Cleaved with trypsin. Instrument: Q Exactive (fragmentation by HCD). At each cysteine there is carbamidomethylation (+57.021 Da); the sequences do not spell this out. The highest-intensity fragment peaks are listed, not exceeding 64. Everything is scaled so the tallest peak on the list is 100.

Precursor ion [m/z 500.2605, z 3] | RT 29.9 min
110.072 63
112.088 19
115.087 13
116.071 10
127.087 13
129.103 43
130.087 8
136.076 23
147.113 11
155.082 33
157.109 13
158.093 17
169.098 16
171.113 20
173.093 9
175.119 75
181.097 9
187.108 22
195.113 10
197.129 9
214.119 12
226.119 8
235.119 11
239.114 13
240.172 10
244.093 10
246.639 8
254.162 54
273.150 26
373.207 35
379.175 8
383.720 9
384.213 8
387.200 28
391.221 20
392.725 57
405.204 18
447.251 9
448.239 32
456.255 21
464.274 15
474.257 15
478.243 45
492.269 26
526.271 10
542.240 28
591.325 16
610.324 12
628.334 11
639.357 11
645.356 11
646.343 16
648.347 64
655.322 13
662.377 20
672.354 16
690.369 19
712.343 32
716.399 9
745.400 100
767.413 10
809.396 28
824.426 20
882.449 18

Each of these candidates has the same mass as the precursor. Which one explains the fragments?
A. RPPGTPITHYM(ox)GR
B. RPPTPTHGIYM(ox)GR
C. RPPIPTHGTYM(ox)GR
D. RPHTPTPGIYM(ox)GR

D, sequence RPHTPTPGIYM(ox)GR. The matched b and y ions number 4 for A, 6 for B, 4 for C and 12 for D.

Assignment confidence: 0.99
Fragment ions: 110.07 [imm H]; 112.09 [imm R-NH3]; 136.08 [imm Y]; 157.11 [y1-H2O]; 158.09 [y1-NH3]; 175.12 [y1]; 187.11 [b3-H2O 2+]; 246.64 [b4 2+]; 254.16 [b2]; 373.21 [b3-H2O]; 379.18 [y3]; 391.22 [b3]; 405.20 [y7 2+]; 464.27 [a4]; 474.26 [b4-H2O]; 478.24 [y4-CH4SO]; 492.27 [b4]; 542.24 [y4]; 591.33 [y5-CH4SO]; 648.35 [y6-CH4SO]; 655.32 [y5]; 662.38 [a6]; 672.35 [b6-H2O]; 690.37 [b6]; 712.34 [y6]; 745.40 [y7-CH4SO]; 809.40 [y7]